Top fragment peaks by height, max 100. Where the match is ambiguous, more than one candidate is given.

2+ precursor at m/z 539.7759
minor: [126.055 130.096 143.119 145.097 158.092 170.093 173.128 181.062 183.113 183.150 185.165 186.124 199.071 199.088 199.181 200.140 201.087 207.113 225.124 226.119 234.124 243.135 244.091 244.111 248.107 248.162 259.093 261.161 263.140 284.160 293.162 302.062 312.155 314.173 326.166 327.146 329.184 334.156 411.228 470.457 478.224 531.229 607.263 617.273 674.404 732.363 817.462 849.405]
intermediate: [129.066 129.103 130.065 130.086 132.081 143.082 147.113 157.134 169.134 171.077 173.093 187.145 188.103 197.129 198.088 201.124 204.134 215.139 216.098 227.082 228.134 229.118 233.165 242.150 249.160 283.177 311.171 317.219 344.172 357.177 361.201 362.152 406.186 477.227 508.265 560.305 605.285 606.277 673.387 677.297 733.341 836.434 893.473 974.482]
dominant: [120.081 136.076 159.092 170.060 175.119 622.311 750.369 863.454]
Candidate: NTLQNFWR
Probability: 99%
Modifications: none
Calculated mass: 1077.5356 Da
Error: +1.5 ppm
Bond coverage: 6 of 7
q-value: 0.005
Measured neutral mass: 1077.537 Da
Order not shown by the fragments: N1-T2
Identified fragments:
- 120.08: imm. F
- 158.09: y1-NH3
- 159.09: imm. W
- 175.12: y1
- 188.10: a2
- 198.09: b2-H2O
- 199.07: b2-NH3
- 216.10: b2
- 311.17: b3-H2O
- 312.16: b3-NH3
- 329.18: b3
- 344.17: y2-NH3
- 361.20: y2
- 508.27: y3
- 605.29: y4-NH3
- 622.31: y4
- 733.34: y5-NH3
- 750.37: y5
- 863.45: y6
Probably mixed in: WGYINELGK (2+), giving y1 147.11, y2 204.13, y3 317.22, y5 560.31, y6 673.39, y8 893.47

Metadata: Experimental condition: organism: Clostridium kluyveri-dominated enrichment culture; material: cell pellet; medium: mineral medium. Proteolytic enzyme: trypsin. Peptides were fragmented with HCD and the spectra were recorded on Q Exactive.